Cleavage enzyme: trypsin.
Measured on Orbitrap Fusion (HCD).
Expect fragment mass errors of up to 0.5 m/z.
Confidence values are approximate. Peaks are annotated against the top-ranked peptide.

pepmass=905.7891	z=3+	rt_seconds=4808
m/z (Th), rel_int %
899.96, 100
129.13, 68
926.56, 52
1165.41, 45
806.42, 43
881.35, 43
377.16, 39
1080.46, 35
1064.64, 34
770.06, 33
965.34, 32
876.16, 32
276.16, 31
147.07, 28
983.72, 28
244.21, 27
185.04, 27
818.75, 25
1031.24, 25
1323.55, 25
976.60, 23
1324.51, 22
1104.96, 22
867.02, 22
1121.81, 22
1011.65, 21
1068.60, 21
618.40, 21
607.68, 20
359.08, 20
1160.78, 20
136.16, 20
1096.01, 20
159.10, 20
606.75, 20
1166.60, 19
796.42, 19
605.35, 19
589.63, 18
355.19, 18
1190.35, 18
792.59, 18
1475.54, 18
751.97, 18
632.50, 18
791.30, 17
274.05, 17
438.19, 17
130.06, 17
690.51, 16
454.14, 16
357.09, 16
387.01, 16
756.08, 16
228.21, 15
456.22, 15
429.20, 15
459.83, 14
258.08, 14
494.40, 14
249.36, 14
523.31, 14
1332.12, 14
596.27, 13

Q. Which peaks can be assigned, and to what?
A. 147.07 (y1 +K), 276.16 (y2 +E), 377.16 (y3 +T), 965.34 (y8), 1080.46 (y9 +D), 1323.55 (y11 +DQ), 770.06 (y13++ +SK), 1121.81 (y18++), 1165.41 (y19++ +S), 274.05 (b3 +ESG), 387.01 (b4 +L), 1064.64 (b9), 589.63 (b10++ +L), 818.75 (b14++), 876.16 (b15++ +D), 129.13 (y1-H2O), 258.08 (y2-H2O), 456.22 (b5-H2O), 867.02 (b15-H2O++), 359.08 (y3-H2O or a4), 159.10 (W immonium), 1324.51 (y11 iso1)

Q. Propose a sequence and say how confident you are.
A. ESGLSWKEFLSKDQDINTFITEK
Confidence in the match: 99%

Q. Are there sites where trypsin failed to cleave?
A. Yes, 2; the enzyme did not cut after K7 and K12.

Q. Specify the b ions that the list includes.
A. b3, b4, b9, b10, b14 and b15.